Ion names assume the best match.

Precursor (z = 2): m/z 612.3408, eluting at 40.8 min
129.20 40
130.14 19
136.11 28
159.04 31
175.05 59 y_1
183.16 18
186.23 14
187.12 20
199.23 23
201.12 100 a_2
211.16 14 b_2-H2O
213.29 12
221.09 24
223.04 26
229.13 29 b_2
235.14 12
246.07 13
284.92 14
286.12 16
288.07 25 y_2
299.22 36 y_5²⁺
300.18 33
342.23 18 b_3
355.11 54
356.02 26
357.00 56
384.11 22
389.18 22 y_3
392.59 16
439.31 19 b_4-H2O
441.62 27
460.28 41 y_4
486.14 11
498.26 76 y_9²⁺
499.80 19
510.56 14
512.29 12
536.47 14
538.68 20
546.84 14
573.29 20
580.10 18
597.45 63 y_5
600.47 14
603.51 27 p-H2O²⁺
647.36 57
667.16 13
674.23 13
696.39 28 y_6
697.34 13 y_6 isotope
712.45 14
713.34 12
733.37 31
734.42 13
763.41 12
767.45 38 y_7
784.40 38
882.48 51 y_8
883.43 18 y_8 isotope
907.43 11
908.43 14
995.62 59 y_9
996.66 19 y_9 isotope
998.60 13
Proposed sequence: EVLDAVHATIR
Estimated probability: 99%
Theoretical neutral mass: 1222.6670 Da
Neutral mass: 1222.667 Da
Residues the ladder does not order: E1-V2

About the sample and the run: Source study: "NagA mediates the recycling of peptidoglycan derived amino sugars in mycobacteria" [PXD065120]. The analysed material came from Mycolicibacterium smegmatis. The proteins underwent trypsin digestion. MS/MS acquired on Orbitrap Fusion. Expect fragment mass errors of up to 0.5 m/z.